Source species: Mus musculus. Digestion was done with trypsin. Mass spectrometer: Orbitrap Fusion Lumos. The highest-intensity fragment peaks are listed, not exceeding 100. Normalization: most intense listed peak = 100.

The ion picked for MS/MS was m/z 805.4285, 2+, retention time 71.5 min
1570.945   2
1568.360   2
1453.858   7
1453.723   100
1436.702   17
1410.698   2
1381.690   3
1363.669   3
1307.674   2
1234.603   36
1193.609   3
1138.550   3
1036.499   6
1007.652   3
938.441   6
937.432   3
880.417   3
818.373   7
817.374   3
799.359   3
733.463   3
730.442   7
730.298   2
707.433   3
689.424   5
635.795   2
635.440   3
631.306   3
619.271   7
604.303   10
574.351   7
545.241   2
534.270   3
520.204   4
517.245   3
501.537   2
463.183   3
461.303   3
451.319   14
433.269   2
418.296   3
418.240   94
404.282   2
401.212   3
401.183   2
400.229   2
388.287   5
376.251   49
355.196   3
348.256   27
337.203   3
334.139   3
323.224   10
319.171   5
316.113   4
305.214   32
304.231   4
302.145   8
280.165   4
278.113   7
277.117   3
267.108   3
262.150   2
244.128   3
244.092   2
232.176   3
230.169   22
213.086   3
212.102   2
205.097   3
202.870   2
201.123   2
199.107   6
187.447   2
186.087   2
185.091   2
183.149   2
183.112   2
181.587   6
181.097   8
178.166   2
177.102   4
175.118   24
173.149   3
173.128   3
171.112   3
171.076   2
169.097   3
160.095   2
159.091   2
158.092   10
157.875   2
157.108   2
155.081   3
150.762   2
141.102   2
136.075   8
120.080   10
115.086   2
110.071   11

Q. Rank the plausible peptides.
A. [TMTpro]-APTVGFEADVGSR - confident, 99%

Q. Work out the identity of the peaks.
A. {"120.080": "Imm-F", "157.108": "y1-H2O", "158.092": "y1-NH3", "171.112": "int(PT-CO)", "173.128": "int(TV-CO)", "175.118": "y1", "177.102": "int(GF-CO)", "181.097": "int(PT-H2O)", "183.112": "int(TV-H2O)", "199.107": "int(PT)", "201.123": "int(TV)", "205.097": "int(GF)", "244.128": "int(VGS)", "262.150": "y2", "277.117": "int(FE)", "302.145": "y3-NH3", "305.214": "intact tag", "316.113": "int(EAD)", "319.171": "y3", "334.139": "int(GFE)", "348.256": "a1", "355.196": "int(PTVG)", "376.251": "b1", "400.229": "y4-H2O", "401.212": "y4-NH3", "418.240": "y4", "463.183": "int(FEAD)", "574.351": "b3", "604.303": "y6", "631.306": "int(PTVGFE)", "730.442": "b5", "880.417": "y8", "937.432": "y9", "1036.499": "y10", "1234.603": "y12"}

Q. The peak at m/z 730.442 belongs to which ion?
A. mz=730.442; ion=b5; description=the first 5 residues (APTVG), charge 1+

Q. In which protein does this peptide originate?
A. CMP-N-acetylneuraminate-beta-galactosamide-alpha-2,3-sialyltransferase 1 (St3gal1, P54751), residues 169 to 181 (shared; other genes: 1).

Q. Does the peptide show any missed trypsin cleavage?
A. Missed cleavages: none.

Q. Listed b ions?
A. b1, b3 and b5.